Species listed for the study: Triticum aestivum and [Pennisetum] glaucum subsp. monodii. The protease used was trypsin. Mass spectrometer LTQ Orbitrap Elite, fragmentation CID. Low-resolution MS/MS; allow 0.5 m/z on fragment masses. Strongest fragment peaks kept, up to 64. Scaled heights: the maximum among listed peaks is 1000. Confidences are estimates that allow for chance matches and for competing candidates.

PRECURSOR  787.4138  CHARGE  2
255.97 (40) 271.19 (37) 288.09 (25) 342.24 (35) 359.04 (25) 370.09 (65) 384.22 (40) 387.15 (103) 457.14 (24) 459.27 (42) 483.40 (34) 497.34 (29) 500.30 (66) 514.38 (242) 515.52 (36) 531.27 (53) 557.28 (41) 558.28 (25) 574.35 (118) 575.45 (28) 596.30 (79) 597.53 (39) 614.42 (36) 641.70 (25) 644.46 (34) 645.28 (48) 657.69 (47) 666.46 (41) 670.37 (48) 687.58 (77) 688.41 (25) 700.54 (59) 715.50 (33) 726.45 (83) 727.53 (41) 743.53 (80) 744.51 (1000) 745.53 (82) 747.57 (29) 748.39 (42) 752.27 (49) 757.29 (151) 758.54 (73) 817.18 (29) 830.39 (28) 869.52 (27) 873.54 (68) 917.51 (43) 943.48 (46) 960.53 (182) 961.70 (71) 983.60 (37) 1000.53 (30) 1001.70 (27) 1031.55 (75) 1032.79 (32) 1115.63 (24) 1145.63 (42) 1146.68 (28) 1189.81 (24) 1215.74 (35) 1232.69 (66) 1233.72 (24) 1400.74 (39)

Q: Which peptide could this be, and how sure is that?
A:
1. ELVSNASDALDK(+43.01)LR, 90%

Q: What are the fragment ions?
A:
960.53,y8
574.35,y4
596.30,b6-H2O
687.58,y5
1031.55,y9
758.54,y6
961.70,y8+i
873.54,y7
1232.69,y11
670.37,y5-NH3
943.48,y8-NH3
1145.63,y10
459.27,y3
557.28,y4-NH3
666.46,y12²⁺
271.19,y2-NH3
983.60,b10-NH3
614.42,b6
342.24,b3
1215.74,y11-NH3
1000.53,b10
575.45,y4+i
1146.68,y10+i
869.52,b9-H2O
688.41,y5+i
1233.72,y11+i
1115.63,b11

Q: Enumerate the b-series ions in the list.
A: b3, b6, b10 and b11.